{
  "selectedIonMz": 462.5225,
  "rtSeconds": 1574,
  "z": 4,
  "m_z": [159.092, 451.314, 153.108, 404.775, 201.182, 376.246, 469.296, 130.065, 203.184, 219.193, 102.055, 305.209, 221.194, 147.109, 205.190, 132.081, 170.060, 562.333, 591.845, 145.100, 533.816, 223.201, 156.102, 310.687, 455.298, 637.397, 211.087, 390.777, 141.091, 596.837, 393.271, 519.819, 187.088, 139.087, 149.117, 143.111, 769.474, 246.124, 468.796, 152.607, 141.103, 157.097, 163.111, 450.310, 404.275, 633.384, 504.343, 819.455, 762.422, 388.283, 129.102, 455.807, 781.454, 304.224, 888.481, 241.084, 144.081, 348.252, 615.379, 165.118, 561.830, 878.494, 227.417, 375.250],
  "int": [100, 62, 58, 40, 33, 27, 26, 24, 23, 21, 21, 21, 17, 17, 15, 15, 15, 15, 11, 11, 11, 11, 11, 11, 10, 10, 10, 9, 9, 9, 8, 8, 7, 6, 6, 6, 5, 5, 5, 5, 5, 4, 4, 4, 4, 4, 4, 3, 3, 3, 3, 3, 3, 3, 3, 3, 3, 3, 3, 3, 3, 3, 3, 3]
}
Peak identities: 451.31 -> y1+, 637.40 -> y2+, 781.45 -> y4+, 376.25 -> b1+, 404.78 -> b2++, 469.30 -> b3++, 533.82 -> b4++, 562.33 -> b5++, 310.69 -> y2-NH3++, 596.84 -> b6-H2O++, 348.25 -> a1+, 102.06 -> imm E, 159.09 -> imm W, 305.21 -> whole tag
Top candidate: (itraq8)-AK(itraq8)EEGSWK(itraq8)
Posterior probability: 99%
Competing matches: none
PTMs: an iTRAQ 8-plex tag on the N-terminus, an iTRAQ 8-plex tag on K2 and an iTRAQ 8-plex tag on K8
Molecular formula: C62[13C]21H135N20[15N]3O23
Precursor mass error: -5.8 ppm
Intensity explained: 44%
Cleavages seen: 7 of 7
Precursor neutral mass: 1846.061 Da
Residues the ladder does not order: none

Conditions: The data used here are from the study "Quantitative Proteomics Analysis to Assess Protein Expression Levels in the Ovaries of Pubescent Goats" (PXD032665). The sample was obtained from Capra hircus. Experimental condition: strain: Anhui white goat; material: ovary; itraq mix: prepubertal and pubertal ovaries. Enzyme: trypsin. Run on Q Exactive HF.